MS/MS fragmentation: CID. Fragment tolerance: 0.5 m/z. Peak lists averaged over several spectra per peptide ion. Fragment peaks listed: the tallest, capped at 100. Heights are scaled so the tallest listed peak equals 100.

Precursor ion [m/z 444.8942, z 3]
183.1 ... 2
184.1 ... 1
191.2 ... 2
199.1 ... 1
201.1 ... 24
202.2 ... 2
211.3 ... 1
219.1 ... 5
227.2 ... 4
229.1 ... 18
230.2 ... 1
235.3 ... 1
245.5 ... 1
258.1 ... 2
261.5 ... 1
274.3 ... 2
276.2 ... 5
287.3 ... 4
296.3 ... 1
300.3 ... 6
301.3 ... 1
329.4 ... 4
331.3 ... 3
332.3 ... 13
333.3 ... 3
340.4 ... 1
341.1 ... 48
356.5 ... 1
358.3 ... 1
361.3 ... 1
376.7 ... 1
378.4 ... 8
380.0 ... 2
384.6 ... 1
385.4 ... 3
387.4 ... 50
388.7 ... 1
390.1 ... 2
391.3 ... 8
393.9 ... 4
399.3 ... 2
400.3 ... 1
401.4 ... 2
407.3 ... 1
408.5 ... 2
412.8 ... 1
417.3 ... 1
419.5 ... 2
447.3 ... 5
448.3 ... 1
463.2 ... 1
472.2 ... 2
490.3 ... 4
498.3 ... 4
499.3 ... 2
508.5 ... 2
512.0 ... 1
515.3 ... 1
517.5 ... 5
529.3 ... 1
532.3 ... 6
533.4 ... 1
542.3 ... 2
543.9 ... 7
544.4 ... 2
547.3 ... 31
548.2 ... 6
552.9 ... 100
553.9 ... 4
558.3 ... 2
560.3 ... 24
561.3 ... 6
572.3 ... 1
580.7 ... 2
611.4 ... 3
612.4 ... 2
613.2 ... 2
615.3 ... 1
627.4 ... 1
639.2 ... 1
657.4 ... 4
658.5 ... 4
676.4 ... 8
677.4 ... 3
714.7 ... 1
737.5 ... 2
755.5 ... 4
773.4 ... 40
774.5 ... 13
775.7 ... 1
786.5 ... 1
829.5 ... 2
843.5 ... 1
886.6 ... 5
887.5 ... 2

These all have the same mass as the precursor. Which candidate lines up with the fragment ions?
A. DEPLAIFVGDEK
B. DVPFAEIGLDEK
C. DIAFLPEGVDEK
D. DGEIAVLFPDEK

It's C: DIAFLPEGVDEK. Matching b and y ions: 9 for A, 4 for B, 19 for C and 3 for D.

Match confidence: confident
Assigned peaks:
  201.1 a2
  229.1 b2
  276.2 y2
  300.3 b3
  378.4 y7-H2O^2
  387.4 y7^2
  391.3 y3
  393.9 b7^2
  447.3 b4
  448.3 b4 isotope
  490.3 y4
  517.5 y9^2
  547.3 y5
  548.2 y5 isotope
  552.9 y10^2
  560.3 b5
  561.3 b5 isotope
  657.4 b6
  676.4 y6
  677.4 y6 isotope
  773.4 y7
  774.5 y7 isotope
  886.6 y8
  887.5 y8 isotope